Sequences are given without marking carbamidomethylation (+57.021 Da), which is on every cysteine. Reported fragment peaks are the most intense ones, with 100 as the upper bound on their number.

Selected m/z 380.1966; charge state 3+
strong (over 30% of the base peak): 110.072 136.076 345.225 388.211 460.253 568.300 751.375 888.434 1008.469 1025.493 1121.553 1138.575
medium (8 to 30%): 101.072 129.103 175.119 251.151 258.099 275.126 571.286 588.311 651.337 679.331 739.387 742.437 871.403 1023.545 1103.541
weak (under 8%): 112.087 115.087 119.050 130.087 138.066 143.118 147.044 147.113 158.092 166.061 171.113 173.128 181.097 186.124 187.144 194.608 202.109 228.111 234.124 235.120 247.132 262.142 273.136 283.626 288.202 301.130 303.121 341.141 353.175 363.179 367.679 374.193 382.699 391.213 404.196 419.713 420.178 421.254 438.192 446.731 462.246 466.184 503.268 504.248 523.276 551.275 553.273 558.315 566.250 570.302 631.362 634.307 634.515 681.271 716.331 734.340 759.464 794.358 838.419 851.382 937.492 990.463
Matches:
1. LHHYQDGIR | 0.99
Formula: C50H75N17O14 | Mass error: +0.0 ppm | Explained intensity: 74% | Bonds covered: 8 of 8 | Observed mass: 1137.568 Da | Residues whose order the peaks leave open: none
Fragment assignments:
Q immonium 101.072
H immonium 110.072
R-NH3 immonium 112.087
Y immonium 136.076
internal GI-CO 143.118
y1-NH3 158.092
internal GI 171.113
y1 175.119
b3++ 194.608
internal HH-CO 247.132
b2 251.151
internal HY-CO 273.136
internal HH 275.126
y2 288.202
internal HY 301.130
y3 345.225
y6-NH3++ 367.679
prec-H2O+++ 374.193
b3 388.211
internal HHY 438.192
y4 460.253
y8-H2O++ 504.248
a4 523.276
b4 551.275
internal HHYQ 566.250
y5-H2O 570.302
y5-NH3 571.286
y5 588.311
a5 651.337
b5 679.331
y6 751.375
b6 794.358
b7 851.382
y7-NH3 871.403
y7 888.434
y8-NH3 1008.469
y8 1025.493
prec 1138.575

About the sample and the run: The material is from Homo sapiens. The sample: strain: HCT116; material: cells; treatment: DSP crosslinking; extract: immunoprecipitation, on-bead tryptic digest. Peptides were produced with trypsin as the protease. Instrument for these spectra: Q Exactive Plus. Processing: isotope clusters collapsed and converted to charge 1; other peaks left as measured.